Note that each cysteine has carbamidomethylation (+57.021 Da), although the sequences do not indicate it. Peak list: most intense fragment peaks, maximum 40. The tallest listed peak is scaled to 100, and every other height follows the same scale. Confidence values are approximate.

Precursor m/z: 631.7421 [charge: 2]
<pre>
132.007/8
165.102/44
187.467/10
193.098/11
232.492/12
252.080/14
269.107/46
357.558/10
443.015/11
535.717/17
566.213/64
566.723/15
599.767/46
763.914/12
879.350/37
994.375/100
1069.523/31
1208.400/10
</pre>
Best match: MHDGMEEEER, fairly confident, 90%
Mods: none
Elemental formula: C48H75N15O21S2
Precursor error: -0.5 ppm
Share of listed intensity explained: 50%
Bonds covered: 3 of 9
Precursor neutral mass: 1261.470 Da
Residues the ladder does not order: G4-R10
Fragment ions: 879.350 (y7), 994.375 (y8), 566.213 (y9^2), 269.107 (b2)

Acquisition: Species listed for the study: Spodoptera frugiperda and Trichoplusia ni. Sample details: strain: High Five; material: cells; extract: tryptic peptides, high pH reversed-phase prefractionated; method: MaxQuant Andromeda peak list, HCD FTMS. Proteolysis: trypsin. Processing: isotope clusters collapsed and converted to charge 1; other peaks left as measured.